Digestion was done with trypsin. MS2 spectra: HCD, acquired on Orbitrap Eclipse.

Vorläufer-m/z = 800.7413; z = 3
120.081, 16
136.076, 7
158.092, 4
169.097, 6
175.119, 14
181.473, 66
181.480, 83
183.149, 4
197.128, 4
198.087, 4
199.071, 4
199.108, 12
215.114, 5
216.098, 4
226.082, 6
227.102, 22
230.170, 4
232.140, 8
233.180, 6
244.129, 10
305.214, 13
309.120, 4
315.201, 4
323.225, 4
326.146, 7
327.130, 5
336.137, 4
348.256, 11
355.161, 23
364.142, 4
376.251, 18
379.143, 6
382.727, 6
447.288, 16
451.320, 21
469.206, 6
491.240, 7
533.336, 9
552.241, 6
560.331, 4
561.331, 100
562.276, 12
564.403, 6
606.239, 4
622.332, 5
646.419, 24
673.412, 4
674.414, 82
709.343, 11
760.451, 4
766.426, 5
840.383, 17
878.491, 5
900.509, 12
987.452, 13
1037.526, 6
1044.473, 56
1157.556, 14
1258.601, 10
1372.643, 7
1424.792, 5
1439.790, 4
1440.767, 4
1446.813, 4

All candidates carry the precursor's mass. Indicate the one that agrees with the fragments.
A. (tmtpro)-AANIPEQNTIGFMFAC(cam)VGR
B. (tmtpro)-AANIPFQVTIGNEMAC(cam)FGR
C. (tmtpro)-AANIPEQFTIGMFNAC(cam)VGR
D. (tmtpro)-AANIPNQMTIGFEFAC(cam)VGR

Best fit: A
The b and y ions that match come to 16 for A, 6 for B, 11 for C and 9 for D.

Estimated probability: 0.99
Peaks accounted for:
* 120.08 = imm. F
* 158.09 = y1-NH3
* 175.12 = y1
* 198.09 = int NT-H2O
* 199.11 = int PE-CO
* 215.11 = y2-NH3
* 216.10 = int NT
* 227.10 = int PE
* 232.14 = y2
* 305.21 = whole tag
* 336.14 = int GFM
* 348.26 = a1
* 355.16 = int PEQ
* 376.25 = b1
* 379.14 = int FAC(cam)
* 447.29 = b2
* 469.21 = int PEQN
* 491.24 = y4
* 533.34 = a3
* 561.33 = b3
* 562.28 = y5
* 646.42 = a4
* 674.41 = b4
* 709.34 = y6
* 840.38 = y7
* 900.51 = b6
* 987.45 = y8
* 1044.47 = y9
* 1157.56 = y10
* 1258.60 = y11
* 1372.64 = y12